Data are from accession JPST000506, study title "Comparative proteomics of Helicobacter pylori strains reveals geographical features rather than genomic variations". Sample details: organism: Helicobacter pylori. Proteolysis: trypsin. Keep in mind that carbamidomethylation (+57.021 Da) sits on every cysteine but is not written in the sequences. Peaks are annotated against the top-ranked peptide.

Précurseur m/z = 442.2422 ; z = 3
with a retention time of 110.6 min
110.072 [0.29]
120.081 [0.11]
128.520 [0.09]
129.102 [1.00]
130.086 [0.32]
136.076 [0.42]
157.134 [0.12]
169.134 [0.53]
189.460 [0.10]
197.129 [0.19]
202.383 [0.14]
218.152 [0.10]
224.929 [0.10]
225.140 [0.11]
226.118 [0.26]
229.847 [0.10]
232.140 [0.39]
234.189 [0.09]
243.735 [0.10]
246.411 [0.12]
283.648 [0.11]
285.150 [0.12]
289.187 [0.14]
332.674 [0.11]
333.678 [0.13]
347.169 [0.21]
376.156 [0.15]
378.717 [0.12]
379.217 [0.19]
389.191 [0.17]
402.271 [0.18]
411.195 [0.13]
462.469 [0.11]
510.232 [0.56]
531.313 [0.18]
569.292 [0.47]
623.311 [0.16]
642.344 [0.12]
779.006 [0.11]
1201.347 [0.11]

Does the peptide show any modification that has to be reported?
No, none.

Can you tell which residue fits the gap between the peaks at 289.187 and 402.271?
The match is leucine or isoleucine (L/I): gap 113.084, residue mass 113.084.

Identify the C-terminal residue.
Lysine, written K.

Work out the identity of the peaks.
218.15 → y2
289.19 → y3
402.27 → y4
531.31 → y5
378.72 → y7²⁺
197.13 → b2
569.29 → b5
285.15 → b5²⁺
333.68 → b6²⁺
129.10 → y1-H2O
130.09 → y1-NH3
642.34 → y6-NH3
389.19 → b7-NH3²⁺
169.13 → a2

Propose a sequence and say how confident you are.
* PVKEDPQELAAK (very high, 99%)

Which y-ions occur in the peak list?
y2, y3, y4, y5 and y7.

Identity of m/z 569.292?
m/z 569.292 is labelled b5, which refers to the first 5 residues (PVKED), charge 1+.

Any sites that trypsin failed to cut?
1, namely after K3.